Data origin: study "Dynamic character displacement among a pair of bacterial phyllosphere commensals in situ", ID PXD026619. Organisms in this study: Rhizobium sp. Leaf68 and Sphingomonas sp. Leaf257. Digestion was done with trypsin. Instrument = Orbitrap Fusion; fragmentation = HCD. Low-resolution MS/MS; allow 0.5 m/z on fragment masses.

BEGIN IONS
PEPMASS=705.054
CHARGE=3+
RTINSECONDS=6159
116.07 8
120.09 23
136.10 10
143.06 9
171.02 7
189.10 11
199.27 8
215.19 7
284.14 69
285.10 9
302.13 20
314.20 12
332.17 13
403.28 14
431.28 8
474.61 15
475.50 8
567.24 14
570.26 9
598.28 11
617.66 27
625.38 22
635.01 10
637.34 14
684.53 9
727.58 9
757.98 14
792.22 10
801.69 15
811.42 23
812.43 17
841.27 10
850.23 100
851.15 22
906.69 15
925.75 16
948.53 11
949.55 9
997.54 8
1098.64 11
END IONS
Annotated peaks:
637.34: y5
997.54: y8
1098.64: y9
635.01: y11^2
684.53: y12^2
757.98: y13^2
801.69: y14^2
567.24: y15^3
906.69: y16^2
189.10: b2
302.13: b3
171.02: b2-18
284.14: b3-18
811.42: b15-18^2
850.23: y15^2 or y7
120.09: imm(F)
136.10: imm(Y)
Possible sequences:
1) STILPSFVGLTFNVYNGRK 0.99
Modifications: none
Formula: C98H153N25O27
Calculated mass: 2112.1368 Da
Share of listed intensity explained: 57%
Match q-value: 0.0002
Protein: 30S ribosomal protein S19 (rpsS, A0ABU5LV97)
Location: 39-57
Observed mass: 2112.140 Da